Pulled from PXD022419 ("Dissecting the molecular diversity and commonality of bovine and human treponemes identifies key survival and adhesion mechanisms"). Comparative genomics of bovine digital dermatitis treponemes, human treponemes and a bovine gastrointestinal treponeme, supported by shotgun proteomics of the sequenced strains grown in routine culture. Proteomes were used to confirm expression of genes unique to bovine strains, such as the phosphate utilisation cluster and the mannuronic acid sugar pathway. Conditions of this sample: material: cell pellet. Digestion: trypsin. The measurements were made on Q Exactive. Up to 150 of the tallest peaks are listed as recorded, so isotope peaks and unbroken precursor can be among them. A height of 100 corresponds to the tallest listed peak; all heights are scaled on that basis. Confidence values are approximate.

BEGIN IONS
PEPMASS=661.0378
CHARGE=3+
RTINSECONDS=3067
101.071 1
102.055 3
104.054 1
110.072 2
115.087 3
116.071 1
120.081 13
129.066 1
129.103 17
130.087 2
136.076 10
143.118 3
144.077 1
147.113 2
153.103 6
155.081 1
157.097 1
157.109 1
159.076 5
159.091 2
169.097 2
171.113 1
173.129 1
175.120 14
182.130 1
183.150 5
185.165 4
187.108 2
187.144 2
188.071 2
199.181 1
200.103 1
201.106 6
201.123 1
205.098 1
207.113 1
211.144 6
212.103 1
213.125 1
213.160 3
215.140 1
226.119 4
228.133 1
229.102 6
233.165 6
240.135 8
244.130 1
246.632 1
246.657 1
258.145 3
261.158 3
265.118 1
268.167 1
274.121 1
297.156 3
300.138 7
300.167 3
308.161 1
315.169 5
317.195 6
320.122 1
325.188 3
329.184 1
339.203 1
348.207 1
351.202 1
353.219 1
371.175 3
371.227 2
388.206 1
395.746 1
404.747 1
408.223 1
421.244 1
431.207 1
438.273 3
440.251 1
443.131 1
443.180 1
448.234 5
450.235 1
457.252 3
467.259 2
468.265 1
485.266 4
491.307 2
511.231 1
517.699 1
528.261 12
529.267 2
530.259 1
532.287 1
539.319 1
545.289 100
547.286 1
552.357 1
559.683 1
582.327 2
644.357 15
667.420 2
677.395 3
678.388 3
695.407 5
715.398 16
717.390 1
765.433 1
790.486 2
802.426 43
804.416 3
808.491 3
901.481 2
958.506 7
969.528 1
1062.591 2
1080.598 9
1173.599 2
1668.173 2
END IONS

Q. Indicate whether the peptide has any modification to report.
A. No, there is none to report.

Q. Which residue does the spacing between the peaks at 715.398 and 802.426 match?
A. Spacing 87.028 -> serine (S), residue mass 87.032.

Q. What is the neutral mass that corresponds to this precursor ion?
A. Using (m/z − 1.00728) × 3, the mass is 1980.092 Da.

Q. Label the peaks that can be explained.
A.
175.120	y1 +R
317.195	y3 +AA
448.234	y4 +M
545.289	y5 +P
644.357	y6 +V
715.398	y7 +A
802.426	y8 +S
901.481	y9 +V
958.506	y10 +G
1173.599	y13 +GSA
258.145	b2 +EK
371.227	b3 +I
485.266	b4 +N
582.327	b5 +P
695.407	b6 +L
348.207	b6(2+)
808.491	b7 +I
404.747	b7(2+)
1080.598	b11
157.109	y1-H2O
300.167	y3-NH3
431.207	y4-NH3
528.261	y5-NH3
240.135	b2-H2O
353.219	b3-H2O
467.259	b4-H2O
677.395	b6-H2O
678.388	b6-NH3
339.203	b6-H2O(2+)
790.486	b7-H2O
395.746	b7-H2O(2+)
1062.591	b11-H2O
532.287	b11-NH3(2+)
102.055	a1
101.071	int. AG-CO
129.066	int. AG
129.103	int. GV-CO
143.118	int. IG-CO
157.097	int. GV
159.076	int. SA
169.097	int. VS-H2O
171.113	int. IG
183.150	int. PL-CO
187.108	int. VS
201.106	int. PM-CO
211.144	int. PL
212.103	int. NP
226.119	int. GVS-H2O
228.133	int. IN
229.102	int. PM
244.130	int. GVS
268.167	int. AVP
274.121	int. MAA
300.138	int. PMA
315.169	int. SAGV
325.188	int. INP
329.184	int. IGSA
371.175	int. PMAA
438.273	int. INPL
539.319	int. PLIGSA
104.054	immonium M
468.265	b4-H2O 13C
529.267	y5-NH3 13C

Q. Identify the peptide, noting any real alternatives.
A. EKINPLIGSAGVSAVPMAAR
Assignment confidence: 99%
Also possible: -

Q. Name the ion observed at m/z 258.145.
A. The signal at m/z 258.145 corresponds to b2, namely the first 2 residues (EK), charge 1+.